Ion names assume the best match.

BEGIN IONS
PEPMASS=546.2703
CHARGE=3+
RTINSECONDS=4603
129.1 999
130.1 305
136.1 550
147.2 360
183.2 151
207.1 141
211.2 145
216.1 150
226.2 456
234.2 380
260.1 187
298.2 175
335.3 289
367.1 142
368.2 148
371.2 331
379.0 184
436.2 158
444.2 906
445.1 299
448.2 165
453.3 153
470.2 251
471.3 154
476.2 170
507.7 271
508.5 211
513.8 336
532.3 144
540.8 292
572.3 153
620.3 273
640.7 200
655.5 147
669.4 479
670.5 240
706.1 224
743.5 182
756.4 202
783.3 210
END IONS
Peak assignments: {"y1 +K": 147.2, "y2 +S": 234.2, "y4 +PI": 444.2, "y5 +K": 572.3, "y6 +P": 669.4, "y6^2+": 335.3, "y7 +S": 756.4, "y7^2+": 379.0, "y10^2+ +SGY": 532.3, "b2 +KM": 260.1, "y1-18": 129.1, "y2-18": 216.1, "b6-98": 620.3, "b7-98": 783.3, "b8-98^2+ or b12-98^3+": 436.2, "parent-98^3+": 513.8, "imm Y": 136.1, "y4 isotope": 445.1, "y6 isotope": 670.5}
Proposed peptide: KMS(+79.97)FSGYSPKPISK 0.80; alternatively KMSFS(+79.97)GYSPKPISK 0.15
Same sequence; the site is what is uncertain.
Protein: Lysophospholipid acyltransferase (ALE1, Q08548); Location: 603-616; Species: Saccharomyces cerevisiae

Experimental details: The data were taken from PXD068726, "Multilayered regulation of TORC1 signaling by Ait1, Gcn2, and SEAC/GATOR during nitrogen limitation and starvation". Species of origin: Saccharomyces cerevisiae. Digested with trypsin. Mass spectrometer: Orbitrap Fusion Lumos. Fragments were measured at unit resolution, so match them within 0.5 m/z.